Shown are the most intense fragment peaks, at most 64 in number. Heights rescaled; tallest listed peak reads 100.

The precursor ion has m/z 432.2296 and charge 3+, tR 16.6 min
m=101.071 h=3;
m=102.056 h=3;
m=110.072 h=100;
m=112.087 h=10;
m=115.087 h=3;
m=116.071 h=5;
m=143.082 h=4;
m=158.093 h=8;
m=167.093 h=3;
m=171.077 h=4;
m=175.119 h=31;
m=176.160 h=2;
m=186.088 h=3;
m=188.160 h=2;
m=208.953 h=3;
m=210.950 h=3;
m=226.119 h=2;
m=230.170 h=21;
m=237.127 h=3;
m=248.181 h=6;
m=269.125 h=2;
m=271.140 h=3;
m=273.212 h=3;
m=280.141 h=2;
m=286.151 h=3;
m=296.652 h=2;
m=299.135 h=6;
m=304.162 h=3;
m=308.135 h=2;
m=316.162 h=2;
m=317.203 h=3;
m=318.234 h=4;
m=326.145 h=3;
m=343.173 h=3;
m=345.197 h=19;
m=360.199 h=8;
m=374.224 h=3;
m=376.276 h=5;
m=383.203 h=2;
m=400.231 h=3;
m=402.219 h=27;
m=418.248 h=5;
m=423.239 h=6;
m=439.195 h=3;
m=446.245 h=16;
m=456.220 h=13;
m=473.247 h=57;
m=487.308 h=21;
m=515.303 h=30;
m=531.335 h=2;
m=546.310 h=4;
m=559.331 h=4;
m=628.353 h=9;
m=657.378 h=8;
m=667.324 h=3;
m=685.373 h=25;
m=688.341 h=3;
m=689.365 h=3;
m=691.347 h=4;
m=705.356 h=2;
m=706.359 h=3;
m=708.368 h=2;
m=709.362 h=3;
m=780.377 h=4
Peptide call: [TMT6plex]-DGLP[Oxidation]GHP[Oxidation]GQR
Assignment confidence: probable
PTMs: a TMT 6/10/11-plex tag on the N-terminus, oxidation on P4 and oxidation on P7; Molecular formula: C51[13C]4H88N17[15N]O18; Share of listed intensity explained: 77%; Bond coverage: 8 of 9; Stretches of unproven order: G8-Q9
Fragment annotation:
101.071: imm(Q)
110.072: imm(H)
112.087: imm(R-NH3)
143.082: int. P[Oxidation]G-CO
158.093: y1-NH3
171.077: int. P[Oxidation]G
175.119: y1
186.088: int. GQ
230.170: tag ion
237.127: y4++
286.151: y2-NH3
299.135: int. P[Oxidation]GQ
308.135: int. P[Oxidation]GH
317.203: a1
343.173: y3-NH3
345.197: b1
360.199: y3
374.224: a2
402.219: b2
456.220: y4-NH3
473.247: y4
487.308: a3
515.303: b3
628.353: b4
657.378: a5
667.324: y6
685.373: b5
780.377: y7

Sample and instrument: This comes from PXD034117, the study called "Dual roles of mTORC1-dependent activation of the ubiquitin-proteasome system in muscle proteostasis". Species sampled: Mus musculus. Recorded for this sample: material: skeletal muscle. The protein sample was treated with trypsin for digestion. The experiment used Q Exactive HF as its mass spectrometer.